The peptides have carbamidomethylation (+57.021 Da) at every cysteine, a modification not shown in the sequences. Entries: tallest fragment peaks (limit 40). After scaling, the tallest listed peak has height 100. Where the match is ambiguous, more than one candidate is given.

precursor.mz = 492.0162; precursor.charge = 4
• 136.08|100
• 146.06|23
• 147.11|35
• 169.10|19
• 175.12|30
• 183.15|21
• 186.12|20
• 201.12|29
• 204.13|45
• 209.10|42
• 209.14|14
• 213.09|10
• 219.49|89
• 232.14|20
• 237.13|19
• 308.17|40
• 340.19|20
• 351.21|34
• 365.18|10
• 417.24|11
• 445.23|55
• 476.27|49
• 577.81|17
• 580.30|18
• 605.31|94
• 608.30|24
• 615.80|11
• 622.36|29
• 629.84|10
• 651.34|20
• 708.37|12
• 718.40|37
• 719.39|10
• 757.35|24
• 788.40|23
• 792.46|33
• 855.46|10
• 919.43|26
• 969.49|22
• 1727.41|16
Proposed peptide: AHVHYVVTEHGIASLFGK, high
Modified residues: none; Elemental formula: C91H137N25O24; Monoisotopic mass: 1964.0268 Da; Explained intensity: 49%; Cleavages seen: 12 of 17; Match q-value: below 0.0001; Species: Drosophila melanogaster; Observed mass: 1964.036 Da; Order taken from the database: A1-H2, T8-H10, A13-L15
Peak identities: 136.08: Y immonium, 147.11: y1, 186.12: y2-H2O, 201.12: internal-VT, 204.13: y2, 209.10: b2, 209.14: internal-HV-CO, 237.13: internal-HV, 308.17: b3, 351.21: y3, 417.24: a4, 445.23: b4, 580.30: y11^2, 608.30: b5, 615.80: b11^2, 622.36: y6, 629.84: y12^2, 792.46: y8

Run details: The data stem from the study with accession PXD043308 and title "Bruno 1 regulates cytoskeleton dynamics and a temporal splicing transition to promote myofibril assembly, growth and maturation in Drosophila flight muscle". The analysed material came from Drosophila melanogaster. Sample details: material: flight muscle. Peptides were generated by digestion with trypsin. Instrument and fragmentation method: Q Exactive HF, HCD.